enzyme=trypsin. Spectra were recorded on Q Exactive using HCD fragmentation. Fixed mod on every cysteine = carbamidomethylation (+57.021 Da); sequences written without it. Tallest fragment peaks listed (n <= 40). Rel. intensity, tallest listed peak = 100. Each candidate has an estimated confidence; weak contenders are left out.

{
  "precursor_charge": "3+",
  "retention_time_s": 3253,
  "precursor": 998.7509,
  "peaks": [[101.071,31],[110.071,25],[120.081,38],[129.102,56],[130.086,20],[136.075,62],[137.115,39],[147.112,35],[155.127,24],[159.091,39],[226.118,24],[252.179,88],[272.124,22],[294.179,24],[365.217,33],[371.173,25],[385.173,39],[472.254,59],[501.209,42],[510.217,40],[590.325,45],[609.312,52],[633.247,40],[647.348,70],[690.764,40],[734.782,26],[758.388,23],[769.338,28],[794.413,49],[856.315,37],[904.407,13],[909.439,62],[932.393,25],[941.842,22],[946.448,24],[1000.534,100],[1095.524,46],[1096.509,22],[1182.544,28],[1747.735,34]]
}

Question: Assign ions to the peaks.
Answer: 147.112 is y1 +K, 294.179 is y2 +F, 365.217 is y3 +A, 590.325 is y5 +PQ, 647.348 is y6 +G, 794.413 is y7 +F, 909.439 is y8 +D, 1095.524 is y9 +W, 1182.544 is y10 +S, 472.254 is b4, 609.312 is b5 +H, 769.338 is b6 +C, 385.173 is b6 2+, 932.393 is b7 +Y, 510.217 is b8 2+ +S, 633.247 is b10 2+ +MD, 690.764 is b11 2+ +D, 856.315 is b14 2+ +SED, 129.102 is y1-H2O, 130.086 is y1-NH3, 501.209 is b8-H2O 2+, 941.842 is b16-NH3 2+, 904.407 is a7, 226.118 is int(PQ), 101.071 is imm(Q), 110.071 is imm(H), 120.081 is imm(F), 136.075 is imm(Y), 159.091 is imm(W)

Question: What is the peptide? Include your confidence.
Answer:
1. SRLDHCYSMDDSEDTSWDFGPQAFK, probability 99%

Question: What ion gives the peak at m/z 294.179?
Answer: The peak at m/z 294.179 is the ion y2, which here means the last 2 residues (FK), charge 1+.

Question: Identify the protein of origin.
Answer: Bifunctional 3'-5' exonuclease/ATP-dependent helicase WRN (WRN, Q14191), residues 941 to 965.

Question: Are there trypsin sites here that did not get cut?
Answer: The peptide has 1, after R2.